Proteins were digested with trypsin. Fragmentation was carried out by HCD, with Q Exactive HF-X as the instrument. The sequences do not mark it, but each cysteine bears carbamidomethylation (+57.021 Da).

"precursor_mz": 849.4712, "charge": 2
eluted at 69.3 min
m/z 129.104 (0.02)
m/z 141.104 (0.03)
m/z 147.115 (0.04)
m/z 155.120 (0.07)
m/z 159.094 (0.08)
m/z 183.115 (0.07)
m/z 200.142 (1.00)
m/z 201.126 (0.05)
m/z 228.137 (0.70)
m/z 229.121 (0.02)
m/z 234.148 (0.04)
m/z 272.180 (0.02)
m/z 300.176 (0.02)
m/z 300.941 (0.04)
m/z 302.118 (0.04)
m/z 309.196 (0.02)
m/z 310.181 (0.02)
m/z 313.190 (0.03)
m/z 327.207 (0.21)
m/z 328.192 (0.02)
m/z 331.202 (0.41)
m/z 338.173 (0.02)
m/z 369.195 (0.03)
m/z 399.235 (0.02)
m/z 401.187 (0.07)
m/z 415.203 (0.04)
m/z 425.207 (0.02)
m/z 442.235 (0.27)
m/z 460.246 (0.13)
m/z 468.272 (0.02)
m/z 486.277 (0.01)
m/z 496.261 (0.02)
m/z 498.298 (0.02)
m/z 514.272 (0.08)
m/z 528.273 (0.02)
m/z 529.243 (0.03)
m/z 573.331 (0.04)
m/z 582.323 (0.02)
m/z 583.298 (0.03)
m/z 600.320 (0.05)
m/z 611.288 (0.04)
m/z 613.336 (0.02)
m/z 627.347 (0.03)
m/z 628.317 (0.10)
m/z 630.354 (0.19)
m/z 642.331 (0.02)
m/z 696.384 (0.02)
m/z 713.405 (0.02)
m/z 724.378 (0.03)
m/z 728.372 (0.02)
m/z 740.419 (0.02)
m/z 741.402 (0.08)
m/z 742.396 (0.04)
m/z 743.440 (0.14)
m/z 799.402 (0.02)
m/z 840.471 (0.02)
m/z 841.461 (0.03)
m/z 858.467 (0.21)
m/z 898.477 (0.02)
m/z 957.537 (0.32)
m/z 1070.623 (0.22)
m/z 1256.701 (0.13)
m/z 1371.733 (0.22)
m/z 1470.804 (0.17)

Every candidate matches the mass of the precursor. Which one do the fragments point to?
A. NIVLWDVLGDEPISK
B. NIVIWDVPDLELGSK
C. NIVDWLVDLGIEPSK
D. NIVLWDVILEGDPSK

Option: C; peptide: NIVDWLVDLGIEPSK. Number of matched b and y ions: 11 for A, 10 for B, 19 for C and 11 for D.

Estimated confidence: secure, 99%
What each peak is: 129.104 = y1-H2O, 147.115 = y1, 159.094 = imm(W), 200.142 = a2, 201.126 = int DL-CO, 228.137 = b2, 229.121 = int DL, 234.148 = y2, 272.180 = int WL-CO, 300.176 = int WL, 302.118 = int DW, 309.196 = b3-H2O, 310.181 = b3-NH3, 313.190 = y3-H2O, 327.207 = b3, 328.192 = int IVD, 331.202 = y3, 401.187 = int VDW, 415.203 = int DWL, 425.207 = b4-NH3, 442.235 = b4, 460.246 = y4, 514.272 = int IVDW, 573.331 = y5, 600.320 = a5, 611.288 = b5-NH3, 628.317 = b5, 630.354 = y6, 713.405 = a6, 724.378 = b6-NH3, 741.402 = b6, 743.440 = y7, 840.471 = b7, 858.467 = y8, 957.537 = y9, 1070.623 = y10, 1256.701 = y11, 1371.733 = y12, 1470.804 = y13